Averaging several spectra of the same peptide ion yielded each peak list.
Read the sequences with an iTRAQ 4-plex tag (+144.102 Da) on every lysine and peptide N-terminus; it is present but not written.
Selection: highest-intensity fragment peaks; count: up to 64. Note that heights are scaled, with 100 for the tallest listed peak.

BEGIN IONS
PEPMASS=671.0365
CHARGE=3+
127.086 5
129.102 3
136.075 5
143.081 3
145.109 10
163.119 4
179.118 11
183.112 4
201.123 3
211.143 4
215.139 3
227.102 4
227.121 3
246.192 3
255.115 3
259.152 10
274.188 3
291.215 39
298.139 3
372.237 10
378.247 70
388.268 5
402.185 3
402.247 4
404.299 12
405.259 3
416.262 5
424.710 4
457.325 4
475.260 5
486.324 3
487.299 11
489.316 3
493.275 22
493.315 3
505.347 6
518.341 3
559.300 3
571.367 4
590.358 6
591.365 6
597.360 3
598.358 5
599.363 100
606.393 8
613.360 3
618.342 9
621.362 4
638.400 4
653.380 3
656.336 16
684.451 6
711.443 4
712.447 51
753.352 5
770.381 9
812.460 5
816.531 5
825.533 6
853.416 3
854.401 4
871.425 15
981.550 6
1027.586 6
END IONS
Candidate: NILNIISDITNYDSK (high)
Modifications: only the fixed ones
Formula: C83[13C]6H147N21[15N]2O29
Explained intensity: 69%
Order not fixed by the main ion series: L3-N4, S7-D8
Fragment assignments:
b4: 599.363
y2: 378.247
b5: 712.447
y1: 291.215
y3: 493.275
y4: 656.336
y6: 871.425
b2: 372.237
intact tag: 145.109
b1: 259.152
y5: 770.381
b8: 1027.586
b6: 825.533
a5: 684.451
y3-H2O: 475.260
y5-NH3: 753.352
immonium Y: 136.075
a3: 457.325
y6-NH3: 854.401
a4: 571.367
int. IS-H2O: 183.112
int. IS: 201.123
y6-H2O: 853.416
int. IT: 215.139
y1-NH3: 274.188

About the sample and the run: Sample origin: Plasmodium falciparum. Note that fragmentation was by HCD.